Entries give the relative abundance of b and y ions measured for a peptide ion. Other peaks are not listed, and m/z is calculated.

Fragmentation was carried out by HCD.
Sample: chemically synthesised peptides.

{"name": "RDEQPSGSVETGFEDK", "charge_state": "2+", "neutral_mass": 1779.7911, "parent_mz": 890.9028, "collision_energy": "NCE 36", "mz": [262.140,1085.486,529.237,147.113,696.320,956.443,595.272,1243.555,857.375,401.178,391.182,538.251,272.135,825.362,1186.533,713.321,1519.666,1068.484,1252.569,770.343,1390.623,1634.693,924.431,429.191,543.247,593.770,622.281,626.289,1155.516], "intensity": [1.00,0.62,0.58,0.48,0.47,0.38,0.35,0.35,0.34,0.33,0.28,0.22,0.21,0.17,0.15,0.14,0.14,0.13,0.13,0.12,0.12,0.10,0.08,0.05,0.03,0.02,0.02,0.02,0.02], "assignment": ["y2","b10","b4","y1","y6","b9","y5","b12","b8","b3","y3","y4","b2","y7","b11","b6","b14","y10","y12","b7","b13","b15","y8","b8^2+","b10^2+","b11^2+","b12^2+","b5","y11"]}

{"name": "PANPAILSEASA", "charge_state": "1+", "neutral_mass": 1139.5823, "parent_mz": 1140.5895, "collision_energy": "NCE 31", "mz": [451.230,283.140,564.314,677.398,858.457,169.097,380.193,964.510,764.430,690.367], "intensity": [1.00,0.98,0.82,0.37,0.22,0.19,0.14,0.12,0.08,0.06], "assignment": ["b5","b3","b6","b7","y9","b2","b4","b10","b8","y7"]}

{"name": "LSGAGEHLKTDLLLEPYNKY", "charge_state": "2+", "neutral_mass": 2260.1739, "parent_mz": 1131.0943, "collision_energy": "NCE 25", "mz": [684.335,1577.853,1040.557,765.389,1448.811,1109.559,813.378,1031.036,652.305,1335.727,976.510,1152.630,424.219,893.484,926.462,310.176,873.975,1222.643,1039.546,1074.552,1368.705,1496.800,789.430,967.007,919.488,1609.884,515.246,587.282,837.957,994.532,1002.525,1267.657,1746.943,1837.969,668.367,938.496,1952.012], "intensity": [1.00,0.54,0.46,0.22,0.19,0.18,0.17,0.16,0.14,0.14,0.13,0.13,0.12,0.12,0.10,0.09,0.09,0.09,0.07,0.07,0.07,0.07,0.06,0.06,0.04,0.04,0.03,0.03,0.03,0.03,0.03,0.03,0.03,0.03,0.01,0.01,0.01], "assignment": ["y5","b15","b19^2+","b8","b14","b11","y6","y18^2+","b7","b13","b18^2+","y9","y3","b9","y7","y2","y14^2+","b12","y8","y19^2+","y11","y12","b15^2+","y16^2+","b17^2+","y13","b6","y4","b16^2+","b10","y17^2+","y10","y14","b17","b13^2+","y15^2+","b18"]}

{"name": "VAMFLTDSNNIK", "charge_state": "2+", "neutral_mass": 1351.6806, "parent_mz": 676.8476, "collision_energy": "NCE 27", "mz": [791.389,904.473,1051.542,171.113,302.153,690.342,1182.582,575.315,591.795,147.113,562.306,449.222,1253.620,526.275,488.283,260.197,374.240,452.740], "intensity": [1.00,0.78,0.53,0.42,0.33,0.30,0.23,0.16,0.12,0.11,0.11,0.10,0.08,0.06,0.04,0.03,0.03,0.02], "assignment": ["y7","y8","y9","b2","b3","y6","y10","y5","y10^2+","y1","b5","b4","y11","y9^2+","y4","y2","y3","y8^2+"]}

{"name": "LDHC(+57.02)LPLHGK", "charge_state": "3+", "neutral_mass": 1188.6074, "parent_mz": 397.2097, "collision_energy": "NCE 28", "mz": [551.330,341.193,481.255,538.769,526.208,204.134,639.292,276.169,454.277,824.445,366.177,664.414,736.345,229.118,171.100,147.113,368.676,849.429,263.608,320.150,412.726,522.258], "intensity": [1.00,0.88,0.51,0.50,0.47,0.38,0.37,0.33,0.28,0.24,0.20,0.14,0.13,0.12,0.10,0.09,0.07,0.06,0.05,0.02,0.02,0.02], "assignment": ["y5","y3","y8^2+","y9^2+","b4","y2","b5","y5^2+","y4","y7","b3","y6","b6","b2","y3^2+","y1","b6^2+","b7","b4^2+","b5^2+","y7^2+","b9^2+"]}

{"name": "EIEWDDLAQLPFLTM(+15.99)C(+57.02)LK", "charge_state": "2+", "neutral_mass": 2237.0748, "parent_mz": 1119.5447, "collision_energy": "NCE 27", "mz": [1025.516,1138.600,1337.696,668.311,1266.658,372.177,567.263,781.395,788.310,972.431,243.134,1100.490,1213.573,420.228,901.394,673.283,1450.780,1680.833,928.463,1565.807,558.256,147.113,260.197,1866.913], "intensity": [1.00,0.29,0.22,0.19,0.17,0.14,0.10,0.10,0.09,0.09,0.08,0.08,0.08,0.07,0.07,0.05,0.05,0.05,0.04,0.04,0.03,0.02,0.02,0.01], "assignment": ["y8","y9","y11","y5","y10","b3","y4","y6","b6","b8","b2","b9","b10","y3","b7","b5","y12","y14","y7","y13","b4","y1","y2","y15"]}

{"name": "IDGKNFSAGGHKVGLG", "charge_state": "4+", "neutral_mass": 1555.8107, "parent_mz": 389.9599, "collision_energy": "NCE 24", "mz": [481.916,443.574,572.299,398.227,441.743,362.709,305.687,473.308,515.277,724.410,229.118,334.198,424.567,189.123,437.898,610.367,795.447,667.389,882.479], "intensity": [1.00,0.30,0.10,0.07,0.07,0.06,0.05,0.04,0.04,0.04,0.03,0.03,0.03,0.02,0.02,0.02,0.02,0.01,0.01], "assignment": ["y15^3+","y14^3+","y12^2+","y9^2+","y10^2+","y8^2+","y6^2+","y5","y11^2+","y8","b2","y7^2+","y13^3+","y2","b13^3+","y6","y9","y7","y10"]}

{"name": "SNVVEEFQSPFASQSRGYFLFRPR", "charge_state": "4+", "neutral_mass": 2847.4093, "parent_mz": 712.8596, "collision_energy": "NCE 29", "mz": [202.082,301.151,817.073,850.096,914.984,731.045,774.059,958.500,639.336,610.325,682.022,400.219,1022.529,883.119,1096.063,529.262,757.405,713.889,792.923,658.304,866.458,1160.585,272.172,175.119,575.341,649.859,1225.106], "intensity": [1.00,0.65,0.65,0.52,0.41,0.36,0.30,0.28,0.24,0.21,0.17,0.11,0.11,0.09,0.07,0.05,0.05,0.04,0.04,0.03,0.03,0.03,0.02,0.01,0.01,0.01,0.01], "assignment": ["b2","b3","y20^3+","y21^3+","y15^2+","y18^3+","y19^3+","y16^2+","y16^3+","y15^3+","y17^3+","b4","y17^2+","y22^3+","y18^2+","b5","y12^2+","y11^2+","y13^2+","b6","y14^2+","y19^2+","y2","y1","y4","y10^2+","y20^2+"]}

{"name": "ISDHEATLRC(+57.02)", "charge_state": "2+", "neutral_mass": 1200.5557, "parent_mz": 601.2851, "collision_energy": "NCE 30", "mz": [544.743,620.318,749.361,443.714,179.048,512.265,549.281,501.227,448.234,582.252,886.420,1088.479,453.209,335.150,653.289,1001.447,201.123], "intensity": [1.00,0.97,0.97,0.94,0.57,0.48,0.44,0.43,0.22,0.22,0.20,0.19,0.16,0.13,0.12,0.12,0.11], "assignment": ["y9^2+","y5","y6","y7^2+","y1","b9^2+","y4","y8^2+","y3","b5","y7","y9","b4","y2","b6","y8","b2"]}

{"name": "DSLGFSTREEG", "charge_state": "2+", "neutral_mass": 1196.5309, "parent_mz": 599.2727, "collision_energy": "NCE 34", "mz": [882.395,678.305,825.374,203.066,591.273,373.172,995.479,490.226,316.150,413.190,498.243,520.240,993.464], "intensity": [1.00,0.57,0.32,0.18,0.12,0.11,0.09,0.05,0.04,0.02,0.01,0.01,0.01], "assignment": ["y8","y6","y7","b2","y5","b4","y9","y4","b3","y7^2+","y9^2+","b5","b9"]}

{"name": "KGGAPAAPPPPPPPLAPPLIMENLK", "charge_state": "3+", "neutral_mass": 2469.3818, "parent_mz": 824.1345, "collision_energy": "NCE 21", "mz": [471.264,422.737,519.790,959.547,708.904,553.309,765.442,1054.597,527.802,813.968,1432.823,862.498,374.211,941.520,1335.771,716.915,568.317,844.468,673.385,1529.876,325.685,747.407,1416.800,1038.573,911.021,1125.634,650.362,616.843,563.320,957.544,314.182,1626.929,757.430,411.235,479.276,668.389,1079.111,1238.718,1345.763,482.272,634.323,860.491], "intensity": [1.00,0.75,0.68,0.66,0.64,0.63,0.62,0.58,0.54,0.45,0.44,0.37,0.36,0.31,0.31,0.30,0.28,0.26,0.22,0.20,0.17,0.16,0.16,0.14,0.10,0.09,0.08,0.06,0.05,0.05,0.04,0.04,0.03,0.02,0.02,0.02,0.02,0.02,0.02,0.01,0.01,0.01], "assignment": ["b11^2+","b10^2+","b12^2+","y18^2+","b16^2+","b7","y14^2+","y9","y9^2+","y15^2+","y13","b19^2+","b9^2+","b11","y12","y13^2+","b13^2+","b10","b15^2+","y14","b8^2+","y6","b16","b12","y17^2+","y10","b8","b14^2+","y10^2+","y8","b4","y15","b17^2+","b5","y8^2+","y12^2+","y21^2+","y11","b15","b6","y5","y7"]}

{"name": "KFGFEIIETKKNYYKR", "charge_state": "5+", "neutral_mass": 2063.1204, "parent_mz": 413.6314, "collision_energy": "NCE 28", "mz": [448.254,615.336,550.814,480.261,671.878,485.949,333.192,609.303,410.559,436.243,500.290,175.119,743.383,871.478,367.545,466.277,276.171,629.341,315.174,528.963,597.332,303.214,291.164,372.195,398.557,305.155,722.387,728.420], "intensity": [1.00,0.85,0.49,0.41,0.41,0.39,0.29,0.23,0.12,0.11,0.11,0.10,0.08,0.08,0.07,0.06,0.05,0.05,0.04,0.04,0.04,0.03,0.02,0.02,0.02,0.01,0.01,0.01], "assignment": ["y10^3+","y9^2+","y8^2+","b4","y10^2+","y11^3+","b3","b5","y9^3+","y6^2+","y7^2+","y1","y5","y6","y8^3+","y3","b2","y4","y4^2+","y12^3+","b10^2+","y2","y6^3+","y5^2+","b10^3+","b5^2+","b6","y11^2+"]}

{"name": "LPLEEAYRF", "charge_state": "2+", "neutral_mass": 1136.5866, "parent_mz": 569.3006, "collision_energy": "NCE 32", "mz": [512.759,814.373,927.457,211.144,685.330,1024.510,556.288,485.251,324.228,322.187,453.271,166.086,464.232,486.761], "intensity": [1.00,0.93,0.85,0.40,0.38,0.34,0.20,0.06,0.04,0.03,0.03,0.02,0.02,0.02], "assignment": ["y8^2+","y6","y7","b2","y5","y8","y4","y3","b3","y2","b4","y1","y7^2+","b8^2+"]}